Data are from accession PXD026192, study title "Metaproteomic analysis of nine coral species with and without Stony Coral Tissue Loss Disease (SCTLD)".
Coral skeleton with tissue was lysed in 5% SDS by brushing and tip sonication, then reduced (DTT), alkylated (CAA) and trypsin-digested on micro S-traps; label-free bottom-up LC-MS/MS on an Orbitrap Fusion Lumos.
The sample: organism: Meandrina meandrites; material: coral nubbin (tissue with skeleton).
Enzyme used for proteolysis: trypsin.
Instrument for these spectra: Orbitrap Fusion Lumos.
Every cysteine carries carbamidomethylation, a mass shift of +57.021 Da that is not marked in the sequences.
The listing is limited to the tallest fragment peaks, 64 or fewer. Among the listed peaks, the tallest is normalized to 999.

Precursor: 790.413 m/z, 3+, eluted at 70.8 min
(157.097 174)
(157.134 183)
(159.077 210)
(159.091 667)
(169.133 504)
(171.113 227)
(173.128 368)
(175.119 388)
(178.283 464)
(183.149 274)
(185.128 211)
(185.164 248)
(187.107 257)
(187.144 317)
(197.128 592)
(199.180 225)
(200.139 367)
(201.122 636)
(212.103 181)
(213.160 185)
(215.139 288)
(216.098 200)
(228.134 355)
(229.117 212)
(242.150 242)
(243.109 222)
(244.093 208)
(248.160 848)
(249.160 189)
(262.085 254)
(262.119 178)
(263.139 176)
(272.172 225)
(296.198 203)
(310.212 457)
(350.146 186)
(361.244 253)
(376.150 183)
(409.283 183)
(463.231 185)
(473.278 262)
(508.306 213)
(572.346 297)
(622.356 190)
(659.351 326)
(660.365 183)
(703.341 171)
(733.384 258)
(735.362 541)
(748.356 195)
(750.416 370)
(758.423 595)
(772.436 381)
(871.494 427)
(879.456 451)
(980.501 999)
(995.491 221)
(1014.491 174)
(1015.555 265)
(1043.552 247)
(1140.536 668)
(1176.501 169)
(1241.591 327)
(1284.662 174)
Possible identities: {"VPVLYWLSGLTCTEQNFITK": 0.99}
PTMs: only the fixed ones; Monoisotopic mass: 2368.2137 Da; Backbone bonds with an ion: 16 of 19; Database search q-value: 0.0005; Neutral mass: 2368.217 Da; Order taken from the database: V1-P2, S8-G9, T19-K20
Labelled peaks:
imm(W)	159.09
a2	169.13
int GL	171.11
int LS-CO	173.13
int VL-CO	185.16
int LT-CO	187.14
b2	197.13
int LS	201.12
int VL	213.16
int LT	215.14
int QN	243.11
y2	248.16
int TC	262.09
int NF	262.12
b3	296.20
int PVL	310.21
y3	361.24
b4	409.28
int LYW	463.23
int PVLY	473.28
y4	508.31
b5	572.35
y5	622.36
int PVLYW	659.35
y6-NH3	733.38
y6	750.42
b6	758.42
int PVLYWL	772.44
b7	871.49
y7	879.46
y8	980.50
b9	1015.56
y9	1140.54
y10	1241.59